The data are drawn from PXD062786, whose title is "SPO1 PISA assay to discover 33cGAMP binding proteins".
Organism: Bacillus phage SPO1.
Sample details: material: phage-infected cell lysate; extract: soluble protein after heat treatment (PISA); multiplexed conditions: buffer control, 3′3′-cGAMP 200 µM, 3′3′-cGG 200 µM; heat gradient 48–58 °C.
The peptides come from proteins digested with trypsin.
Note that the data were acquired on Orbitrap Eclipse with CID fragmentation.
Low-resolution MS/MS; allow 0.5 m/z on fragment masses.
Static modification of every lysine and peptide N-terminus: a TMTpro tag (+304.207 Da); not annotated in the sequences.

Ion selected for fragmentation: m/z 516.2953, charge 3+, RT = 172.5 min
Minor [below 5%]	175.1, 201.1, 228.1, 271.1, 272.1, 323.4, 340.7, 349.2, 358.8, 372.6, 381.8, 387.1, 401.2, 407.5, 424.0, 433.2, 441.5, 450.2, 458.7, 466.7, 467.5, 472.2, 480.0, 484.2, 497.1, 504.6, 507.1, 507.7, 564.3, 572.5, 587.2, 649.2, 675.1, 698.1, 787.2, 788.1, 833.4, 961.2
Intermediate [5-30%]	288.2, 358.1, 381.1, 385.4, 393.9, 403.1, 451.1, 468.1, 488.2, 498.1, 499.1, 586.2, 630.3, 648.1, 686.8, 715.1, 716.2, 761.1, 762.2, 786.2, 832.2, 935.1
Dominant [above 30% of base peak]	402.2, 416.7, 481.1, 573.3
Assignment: VDELAEALNLR (99%)
Chemical formula: C61[13C]7H116N16[15N]2O22 | Backbone bonds with an ion: 7 of 10 | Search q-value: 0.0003 | Precursor neutral mass: 1545.864 Da | Stretches of unproven order: V1-E3, A7-L8
Annotated peaks:
  288.2 y2
  358.1 y6++
  381.1 b4++
  393.9 y7++
  402.2 y3
  403.1 y3 isotope
  416.7 b5++
  450.2 y8++
  481.1 b6++
  497.1 y4-H2O
  498.1 y4-NH3
  573.3 b8++
  586.2 y5
  587.2 y5 isotope
  648.1 b3
  649.2 b3 isotope
  686.8 b10++
  715.1 y6
  716.2 y6 isotope
  761.1 b4
  762.2 b4 isotope
  786.2 y7
  787.2 y7 isotope
  832.2 b5
  833.4 b5 isotope
  961.2 b6